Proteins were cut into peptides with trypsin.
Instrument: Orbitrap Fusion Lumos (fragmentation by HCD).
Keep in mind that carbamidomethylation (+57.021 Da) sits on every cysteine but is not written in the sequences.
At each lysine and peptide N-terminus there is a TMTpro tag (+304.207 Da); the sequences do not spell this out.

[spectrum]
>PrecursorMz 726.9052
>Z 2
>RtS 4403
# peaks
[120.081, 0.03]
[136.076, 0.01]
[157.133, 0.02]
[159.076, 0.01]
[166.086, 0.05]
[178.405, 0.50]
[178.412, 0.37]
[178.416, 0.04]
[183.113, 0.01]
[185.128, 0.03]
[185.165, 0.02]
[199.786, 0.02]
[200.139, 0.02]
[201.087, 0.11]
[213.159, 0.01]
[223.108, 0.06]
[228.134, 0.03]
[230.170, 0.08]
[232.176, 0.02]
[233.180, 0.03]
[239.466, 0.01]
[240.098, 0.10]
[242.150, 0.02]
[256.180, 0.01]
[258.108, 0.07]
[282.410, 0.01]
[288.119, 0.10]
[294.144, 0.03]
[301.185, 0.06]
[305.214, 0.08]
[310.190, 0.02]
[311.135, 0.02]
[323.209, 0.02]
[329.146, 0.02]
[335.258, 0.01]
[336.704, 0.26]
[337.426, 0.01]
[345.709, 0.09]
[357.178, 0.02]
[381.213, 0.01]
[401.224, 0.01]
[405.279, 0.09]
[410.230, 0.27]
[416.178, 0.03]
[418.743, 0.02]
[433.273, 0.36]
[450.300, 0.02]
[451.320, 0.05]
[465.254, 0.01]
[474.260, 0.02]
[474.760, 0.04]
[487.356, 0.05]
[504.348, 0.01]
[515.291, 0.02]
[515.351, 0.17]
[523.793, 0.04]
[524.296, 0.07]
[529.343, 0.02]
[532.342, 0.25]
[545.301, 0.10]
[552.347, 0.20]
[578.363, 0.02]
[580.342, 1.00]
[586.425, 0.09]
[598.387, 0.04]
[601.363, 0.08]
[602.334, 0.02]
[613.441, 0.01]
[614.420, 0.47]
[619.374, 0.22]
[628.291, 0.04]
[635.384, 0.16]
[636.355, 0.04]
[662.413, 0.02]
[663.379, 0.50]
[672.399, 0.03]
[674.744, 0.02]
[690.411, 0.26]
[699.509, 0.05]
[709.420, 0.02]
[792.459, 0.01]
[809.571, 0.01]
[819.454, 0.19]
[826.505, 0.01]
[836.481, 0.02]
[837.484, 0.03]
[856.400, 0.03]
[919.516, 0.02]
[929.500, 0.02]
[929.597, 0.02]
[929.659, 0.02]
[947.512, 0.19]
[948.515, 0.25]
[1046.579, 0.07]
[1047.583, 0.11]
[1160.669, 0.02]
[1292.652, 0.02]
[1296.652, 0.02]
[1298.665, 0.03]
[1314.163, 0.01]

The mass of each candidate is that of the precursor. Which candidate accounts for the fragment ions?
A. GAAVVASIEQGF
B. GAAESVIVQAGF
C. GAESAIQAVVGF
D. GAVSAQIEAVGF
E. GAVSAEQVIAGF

Candidate E.

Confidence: very strong
Identified fragments:
166.086,y1
223.108,y2
294.144,y3
433.273,b2
532.342,b3
619.374,b4
690.411,b5
819.454,b6
947.512,b7
1046.579,b8
601.363,b4-H2O
672.399,b5-H2O
929.500,b7-H2O
405.279,a2
504.348,a3
662.413,a5
919.516,a7
242.150,internal IAG
288.119,internal SAE
311.135,internal AEQ-H2O
329.146,internal AEQ
357.178,internal EQV
416.178,internal SAEQ
120.081,immonium F
305.214,whole tag